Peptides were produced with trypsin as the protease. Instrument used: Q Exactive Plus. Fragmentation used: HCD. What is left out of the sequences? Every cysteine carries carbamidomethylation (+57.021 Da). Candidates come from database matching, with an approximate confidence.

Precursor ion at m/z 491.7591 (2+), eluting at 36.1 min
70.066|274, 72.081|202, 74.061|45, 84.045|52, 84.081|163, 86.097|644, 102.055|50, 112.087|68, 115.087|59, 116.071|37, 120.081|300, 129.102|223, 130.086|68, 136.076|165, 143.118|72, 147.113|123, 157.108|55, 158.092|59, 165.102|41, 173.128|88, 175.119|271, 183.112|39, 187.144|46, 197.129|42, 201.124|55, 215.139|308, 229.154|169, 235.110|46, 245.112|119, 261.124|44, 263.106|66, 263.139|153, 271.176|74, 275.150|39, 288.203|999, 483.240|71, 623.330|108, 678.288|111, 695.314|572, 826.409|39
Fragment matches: 175.119 = y1, 288.203 = y2, 826.409 = y6, 483.240 = b3, 695.314 = b5, 157.108 = y1-H2O, 158.092 = y1-NH3, 271.176 = y2-NH3, 678.288 = b5-NH3, 261.124 = int(YP), 70.066 = immonium P, 86.097 = immonium L/I, 112.087 = immonium R-NH3, 136.076 = immonium Y
What it could be: {"RYYPDLR": "95%"}
PTMs: none | Molecular formula: C45H67N13O12 | Share of listed intensity explained: 56% | Bonds covered: 4 of 6 | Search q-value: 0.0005